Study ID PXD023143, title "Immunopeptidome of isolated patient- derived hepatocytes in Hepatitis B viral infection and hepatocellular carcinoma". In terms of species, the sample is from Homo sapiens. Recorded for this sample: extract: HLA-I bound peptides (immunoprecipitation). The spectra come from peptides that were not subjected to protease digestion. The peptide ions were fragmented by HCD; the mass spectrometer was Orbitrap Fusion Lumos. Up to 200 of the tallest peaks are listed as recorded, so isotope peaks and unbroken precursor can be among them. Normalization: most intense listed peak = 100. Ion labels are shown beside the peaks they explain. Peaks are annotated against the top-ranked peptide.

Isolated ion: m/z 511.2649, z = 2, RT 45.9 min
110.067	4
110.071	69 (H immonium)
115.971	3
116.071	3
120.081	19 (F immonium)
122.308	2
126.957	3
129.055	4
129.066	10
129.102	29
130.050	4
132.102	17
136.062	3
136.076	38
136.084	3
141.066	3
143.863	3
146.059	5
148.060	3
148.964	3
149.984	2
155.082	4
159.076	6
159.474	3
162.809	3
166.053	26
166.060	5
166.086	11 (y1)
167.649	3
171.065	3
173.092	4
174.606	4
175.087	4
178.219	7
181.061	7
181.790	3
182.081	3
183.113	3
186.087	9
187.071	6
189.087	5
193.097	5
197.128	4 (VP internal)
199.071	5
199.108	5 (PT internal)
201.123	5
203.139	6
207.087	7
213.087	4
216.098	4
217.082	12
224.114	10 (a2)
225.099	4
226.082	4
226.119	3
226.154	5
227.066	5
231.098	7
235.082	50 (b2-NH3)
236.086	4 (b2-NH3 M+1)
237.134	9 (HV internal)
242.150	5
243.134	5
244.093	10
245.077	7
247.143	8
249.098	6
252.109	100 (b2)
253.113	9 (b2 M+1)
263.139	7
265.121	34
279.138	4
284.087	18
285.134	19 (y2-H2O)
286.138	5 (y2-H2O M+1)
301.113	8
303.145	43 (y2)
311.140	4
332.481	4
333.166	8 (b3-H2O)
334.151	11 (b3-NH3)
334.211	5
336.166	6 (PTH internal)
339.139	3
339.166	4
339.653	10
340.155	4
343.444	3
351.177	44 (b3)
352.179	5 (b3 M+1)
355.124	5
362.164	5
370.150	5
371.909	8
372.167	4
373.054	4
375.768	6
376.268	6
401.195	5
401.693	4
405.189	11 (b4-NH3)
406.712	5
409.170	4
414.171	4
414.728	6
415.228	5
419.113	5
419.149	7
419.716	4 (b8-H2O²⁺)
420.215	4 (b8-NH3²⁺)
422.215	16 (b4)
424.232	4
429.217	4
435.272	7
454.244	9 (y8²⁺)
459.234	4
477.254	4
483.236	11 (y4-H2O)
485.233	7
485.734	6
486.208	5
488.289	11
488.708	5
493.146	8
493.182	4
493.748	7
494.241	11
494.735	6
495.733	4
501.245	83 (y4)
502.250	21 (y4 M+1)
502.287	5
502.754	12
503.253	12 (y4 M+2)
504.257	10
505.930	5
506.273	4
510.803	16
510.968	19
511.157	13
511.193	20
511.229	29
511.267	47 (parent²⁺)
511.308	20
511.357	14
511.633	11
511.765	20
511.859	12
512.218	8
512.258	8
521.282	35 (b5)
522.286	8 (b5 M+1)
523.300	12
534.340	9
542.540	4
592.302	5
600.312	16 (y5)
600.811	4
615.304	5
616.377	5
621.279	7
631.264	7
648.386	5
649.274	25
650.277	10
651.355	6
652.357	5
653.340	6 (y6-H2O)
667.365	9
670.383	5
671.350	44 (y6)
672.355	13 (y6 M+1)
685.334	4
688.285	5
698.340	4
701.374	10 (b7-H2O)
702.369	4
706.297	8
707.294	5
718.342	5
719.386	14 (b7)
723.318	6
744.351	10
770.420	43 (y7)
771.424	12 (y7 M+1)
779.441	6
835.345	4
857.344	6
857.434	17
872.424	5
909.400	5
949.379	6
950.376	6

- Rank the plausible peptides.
  NHVAVPTHF
Reliability: confident

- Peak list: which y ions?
  y1, y2, y4, y5, y6, y7 and y8.

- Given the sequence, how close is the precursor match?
  From the calculated m/z, 511.2643, an error of +1.1 ppm follows.